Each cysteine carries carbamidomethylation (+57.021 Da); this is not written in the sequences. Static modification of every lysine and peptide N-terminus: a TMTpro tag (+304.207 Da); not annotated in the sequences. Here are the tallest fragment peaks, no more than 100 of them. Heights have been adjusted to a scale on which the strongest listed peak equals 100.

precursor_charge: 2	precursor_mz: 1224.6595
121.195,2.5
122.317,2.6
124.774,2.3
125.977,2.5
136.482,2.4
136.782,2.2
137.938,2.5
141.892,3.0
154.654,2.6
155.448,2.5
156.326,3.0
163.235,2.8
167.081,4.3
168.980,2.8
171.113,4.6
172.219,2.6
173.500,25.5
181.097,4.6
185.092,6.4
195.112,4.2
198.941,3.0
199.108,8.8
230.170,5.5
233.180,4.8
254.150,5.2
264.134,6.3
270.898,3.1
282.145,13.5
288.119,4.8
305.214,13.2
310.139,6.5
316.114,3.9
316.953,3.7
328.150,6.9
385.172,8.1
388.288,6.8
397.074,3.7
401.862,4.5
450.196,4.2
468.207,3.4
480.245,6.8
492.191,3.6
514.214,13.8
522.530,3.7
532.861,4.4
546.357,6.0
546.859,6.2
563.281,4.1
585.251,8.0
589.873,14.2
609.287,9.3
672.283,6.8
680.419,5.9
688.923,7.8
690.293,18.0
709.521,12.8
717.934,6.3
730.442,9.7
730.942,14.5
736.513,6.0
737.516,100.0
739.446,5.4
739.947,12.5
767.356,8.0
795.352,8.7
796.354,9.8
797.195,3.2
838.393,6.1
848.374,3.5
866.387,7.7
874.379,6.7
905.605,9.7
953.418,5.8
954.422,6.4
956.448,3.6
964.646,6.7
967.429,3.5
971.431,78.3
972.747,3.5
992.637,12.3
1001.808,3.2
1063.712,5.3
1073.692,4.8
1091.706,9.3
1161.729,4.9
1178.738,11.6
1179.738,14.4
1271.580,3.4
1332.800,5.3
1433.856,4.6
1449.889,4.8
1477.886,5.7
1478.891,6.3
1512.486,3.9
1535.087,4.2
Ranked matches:
- KPASVSPTTPPSPTEGEAS | 99%
Monoisotopic mass: 2447.3041 Da | Error: +0.2 ppm | Intensity explained: 64% | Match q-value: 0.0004 | Protein: Cytoplasmic dynein 1 light intermediate chain 1 (Dync1li1, Q9QXU8) | Organism: Rattus norvegicus | Measured neutral mass: 2447.304 Da | Residues the ladder does not order: P2-A3, P7-T9, P11-S12, P13-T14, E15-S19
Peak assignments: 737.516 b1 | 971.431 y10 | 690.293 y7 | 730.942 b9-H2O++ iso1 | 1179.738 b6 iso1 | 514.214 internal-PTEGE | 282.145 internal-PPS | 305.214 cleaved tag | 709.521 a1 | 992.637 b4 | 1178.738 b6 | 730.442 b9-H2O++ | 905.605 b3 | 609.287 internal-PPSPTE | 1091.706 b5 | 199.108 internal-PT | 385.172 internal-PTEG | 585.251 internal-PTEGEA | 328.150 internal-PTE | 672.283 y7-H2O | 480.245 internal-PPSPT | 874.379 y9 | 964.646 a4 | 310.139 internal-PTE-H2O | 954.422 y10-H2O iso1 | 185.092 internal-SP | 264.134 internal-PPS-H2O | 1478.891 b9 iso1 | 953.418 y10-H2O | 1477.886 b9 | 739.446 b9++ | 1063.712 a5 | 1073.692 b5-H2O | 1449.889 a9 | 288.119 y3-H2O | 171.113 internal-PT-CO | 181.097 internal-PT-H2O | 167.081 internal-SP-H2O | 195.112 internal-PP | 316.114 internal-EGE | 492.191 y5

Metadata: Source species: Rattus norvegicus. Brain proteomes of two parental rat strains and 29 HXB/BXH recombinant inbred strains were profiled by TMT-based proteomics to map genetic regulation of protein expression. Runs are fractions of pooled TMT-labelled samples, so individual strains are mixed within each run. Sample details: material: whole brain. Cleaved with trypsin. Fragment spectra were generated by HCD and measured on Orbitrap Fusion.